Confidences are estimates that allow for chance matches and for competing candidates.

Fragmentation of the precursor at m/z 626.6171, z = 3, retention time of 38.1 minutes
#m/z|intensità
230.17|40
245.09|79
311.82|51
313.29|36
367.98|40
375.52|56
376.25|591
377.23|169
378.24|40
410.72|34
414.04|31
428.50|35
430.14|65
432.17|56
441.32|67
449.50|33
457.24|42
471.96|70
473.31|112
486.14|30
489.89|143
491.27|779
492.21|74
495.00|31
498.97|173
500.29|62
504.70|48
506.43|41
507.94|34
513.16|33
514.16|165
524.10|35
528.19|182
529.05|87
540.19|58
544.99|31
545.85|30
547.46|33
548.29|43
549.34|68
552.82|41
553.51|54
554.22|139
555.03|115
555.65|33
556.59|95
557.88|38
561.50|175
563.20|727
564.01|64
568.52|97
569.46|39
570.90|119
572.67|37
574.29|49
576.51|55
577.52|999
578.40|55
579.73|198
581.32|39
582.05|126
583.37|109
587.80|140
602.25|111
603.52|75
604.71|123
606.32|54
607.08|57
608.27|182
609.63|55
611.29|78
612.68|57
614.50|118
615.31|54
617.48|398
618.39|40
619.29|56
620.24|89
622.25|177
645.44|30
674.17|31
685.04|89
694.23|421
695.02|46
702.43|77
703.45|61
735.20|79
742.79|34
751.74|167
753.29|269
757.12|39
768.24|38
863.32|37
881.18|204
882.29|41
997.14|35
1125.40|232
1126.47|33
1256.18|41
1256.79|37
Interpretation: [+229.1629]-SGT[+79.9663]PTQDEMMDK[+229.1629]
Estimated probability: 0.80
Not ruled out: [+229.1629]-S[+79.9663]GTPTQDEMMDK[+229.1629] - 0.15
From protein: Regulation of nuclear pre-mRNA domain-containing protein 2 (RPRD2, Q5VT52)
Residues: 730-741
Organism: Homo sapiens
Assigned peaks for the leading candidate: 376.25: y1 +K[+229.1629] | 491.27: y2 +D | 622.25: y3 +M | 881.18: b6 | 694.23: b10(2+) | 751.74: b11(2+) +D | 473.31: y2-18 | 604.71: y8-18(2+) | 457.24: b3-98 | 863.32: b6-18 | 514.16: b8-98(2+) | 579.73: b9-98(2+) | 498.97: b7(2+) or y6(2+) | 563.20: y7(2+) or b8(2+) | 753.29: y4 or b5 | 1125.40: y7 or b8 | 377.23: y1+i | 492.21: y2+i

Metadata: Species of origin: Homo sapiens. The sample: strain: HEK293T; material: cells; extract: phosphopeptide enrichment (Fe-NTA); fraction: 3. The digesting enzyme was trypsin. Instrument used: Orbitrap Fusion Lumos. Fragmentation used: CID. Fragment tolerance: 0.5 m/z.